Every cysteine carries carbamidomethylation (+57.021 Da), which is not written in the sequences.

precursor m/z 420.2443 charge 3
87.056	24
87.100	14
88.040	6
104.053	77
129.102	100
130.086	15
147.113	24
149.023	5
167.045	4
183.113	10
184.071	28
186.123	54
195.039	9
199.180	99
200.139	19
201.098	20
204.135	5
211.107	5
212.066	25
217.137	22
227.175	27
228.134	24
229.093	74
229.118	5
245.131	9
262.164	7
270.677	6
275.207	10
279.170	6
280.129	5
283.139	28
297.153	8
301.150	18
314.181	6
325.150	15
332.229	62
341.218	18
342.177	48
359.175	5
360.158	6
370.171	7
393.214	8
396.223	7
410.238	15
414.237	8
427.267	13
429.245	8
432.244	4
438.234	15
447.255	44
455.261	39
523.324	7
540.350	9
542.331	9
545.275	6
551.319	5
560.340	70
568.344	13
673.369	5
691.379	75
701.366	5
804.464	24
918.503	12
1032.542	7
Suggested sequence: LINNIMLDGKK (highly likely); or LINNIMIDGKK (less likely)
PTMs: none | Chemical formula: C55H99N15O16S | Theoretical neutral mass: 1257.7115 Da | Precursor error: -0.3 ppm | Bond coverage: 9 of 10 | Measured neutral mass: 1257.711 Da
Fragment assignments (first sequence):
147.113 → y1 +K
275.207 → y2 +K
332.229 → y3 +G
447.255 → y4 +D
560.340 → y5 +L
691.379 → y6 +M
804.464 → y7 +I
918.503 → y8 +N
1032.542 → y9 +N
227.175 → b2 +LI
341.218 → b3 +N
455.261 → b4 +N
568.344 → b5 +I
129.102 → y1-H2O
130.086 → y1-NH3
429.245 → y4-H2O
542.331 → y5-H2O
673.369 → y6-H2O
438.234 → b4-NH3
551.319 → b5-NH3
199.180 → a2
427.267 → a4
540.350 → a5
414.237 → p-H2O+++
186.123 → int(GK)
200.139 → int(IN-CO)
201.098 → int(NN-CO)
217.137 → int(IM-CO)
228.134 → int(IN)
229.093 → int(NN)
229.118 → int(LD)
245.131 → int(IM)
301.150 → int(DGK)
342.177 → int(INN)
359.175 → int(NIM)
360.158 → int(MLD)
87.056 → N immonium
88.040 → D immonium
104.053 → M immonium

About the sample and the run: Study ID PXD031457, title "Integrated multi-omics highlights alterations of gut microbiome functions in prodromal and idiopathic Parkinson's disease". Conditions of this sample: organism: human gut metagenome; material: feces; clinical group: idiopathic REM sleep behaviour disorder. The peptides come from proteins digested with trypsin. Source instrument: Q Exactive HF.